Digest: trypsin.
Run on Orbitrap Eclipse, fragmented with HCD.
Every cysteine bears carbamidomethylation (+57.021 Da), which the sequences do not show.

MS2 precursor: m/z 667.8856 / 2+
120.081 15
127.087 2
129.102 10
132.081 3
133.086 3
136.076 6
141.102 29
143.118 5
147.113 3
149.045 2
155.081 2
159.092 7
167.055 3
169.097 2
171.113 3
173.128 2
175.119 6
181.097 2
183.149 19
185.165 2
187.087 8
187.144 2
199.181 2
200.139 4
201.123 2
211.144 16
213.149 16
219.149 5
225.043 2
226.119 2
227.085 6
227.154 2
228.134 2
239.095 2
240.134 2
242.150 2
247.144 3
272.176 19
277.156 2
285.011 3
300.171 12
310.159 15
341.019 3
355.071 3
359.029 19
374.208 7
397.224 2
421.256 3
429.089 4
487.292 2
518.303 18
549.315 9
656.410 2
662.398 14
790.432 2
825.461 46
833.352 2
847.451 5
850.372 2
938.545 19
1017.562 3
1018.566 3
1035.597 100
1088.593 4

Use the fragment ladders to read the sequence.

The precursor at m/z 667.8856, charge 2+, has a neutral mass of 1333.757 Da.

Beginning at water plus a proton (19.018), read the y ions from the C-terminus:
y1 175.119: +156.101 = R
y3 421.256: +246.137 = a gap, perhaps F + V
y4 549.315: +128.059 = Q
y5 662.398: +113.083 = L/I
y6 825.461: +163.063 = Y
y7 938.545: +113.084 = L/I
y8 1035.597: +97.052 = P
Last y ion to whole peptide (MH+): 299.17 = a gap, perhaps L/I + W

The b series goes from the N-terminus, and its starting value is a proton (1.007):
b2 300.171: +299.164 = a gap, perhaps L/I + W
b3 397.224: +97.053 = P

Together the steps give [299.164 Da]PLYLQ[246.137 Da]R, with each open stretch written as its mass. L = Leu or Ile.

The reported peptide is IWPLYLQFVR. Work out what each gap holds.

IW weighs 299.163, for the gap of 299.164.
FV weighs 246.137, for the gap of 246.137.
Whole peptide: calculated 1333.755 Da, measured 1333.757.

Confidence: 99%
Identified fragments: 120.081 is Imm-F, 136.076 is Imm-Y, 159.092 is Imm-W, 175.119 is y1+, 183.149 is internal PL-CO, 211.144 is internal PL, 219.149 is internal FV-CO, 242.150 is internal LQ, 247.144 is internal FV, 272.176 is a2+, 277.156 is internal LY, 300.171 is b2+, 374.208 is internal PLY, 397.224 is b3+, 421.256 is y3+, 487.292 is internal PLYL, 518.303 is y8++, 549.315 is y4+, 662.398 is y5+, 825.461 is y6+, 938.545 is y7+, 1018.566 is y8-NH3+, 1035.597 is y8+